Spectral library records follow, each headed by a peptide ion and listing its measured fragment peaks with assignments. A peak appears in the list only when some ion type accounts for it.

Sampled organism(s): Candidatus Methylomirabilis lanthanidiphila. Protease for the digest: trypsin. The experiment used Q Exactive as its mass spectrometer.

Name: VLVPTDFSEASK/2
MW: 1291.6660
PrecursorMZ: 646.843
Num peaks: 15
129.102 53 y1-H2O
130.086 16 y1-NH3
147.113 17 y1
169.134 12 internal VP-CO
171.113 13 internal PT-CO
185.165 77 a2
197.129 9 internal VP
199.108 9 internal PT
213.160 100 b2
217.081 12 internal TD
235.107 25 internal FS
783.351 11 y7
884.397 23 y8
981.452 97 y9
1080.525 10 y10
ID confidence: 0.99

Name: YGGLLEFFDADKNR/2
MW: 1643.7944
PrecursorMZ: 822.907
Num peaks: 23
136.076 26 immonium Y
175.119 14 y1
221.092 21 b2
228.134 19 internal GGL
243.134 10 internal LE
278.113 83 b3
289.161 9 y2
341.218 12 internal GGLL
363.202 50 a4
391.198 23 b4
417.257 44 y3
476.287 17 a5
504.284 7 b5
532.284 7 y4
603.321 44 y5
718.348 28 y6
865.417 58 y7
1012.486 98 y8
1123.520 22 y9-H2O
1141.527 100 y9
1254.611 69 y10
1481.738 9 y13
1644.810 24 precursor
ID confidence: 0.99

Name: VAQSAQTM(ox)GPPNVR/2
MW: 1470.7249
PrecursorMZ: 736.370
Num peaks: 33
143.118 27 a2
171.113 32 b2
175.119 28 y1
198.087 11 internal QS-H2O
200.103 28 internal AQ
216.098 15 internal QS
269.124 16 internal AQS-H2O
274.187 14 y2
287.135 25 internal AQS
299.171 32 b3
311.171 16 internal PNV
368.193 9 b4-H2O
386.203 15 b4
388.230 6 y3
439.230 7 b5-H2O
457.242 11 b5
485.282 19 y4
582.337 76 y5
622.331 6 y6-NH3
639.358 100 y6
722.396 23 y7-CH4SO
786.392 40 y7
823.443 52 y8-CH4SO
887.441 71 y8
951.500 54 y9-CH4SO
998.474 10 y9-NH3
1015.497 67 y9
1022.537 35 y10-CH4SO
1086.534 48 y10
1109.572 63 y11-CH4SO
1155.551 10 y11-H2O
1173.567 67 y11
1283.618 10 y12-H2O
ID confidence: 0.99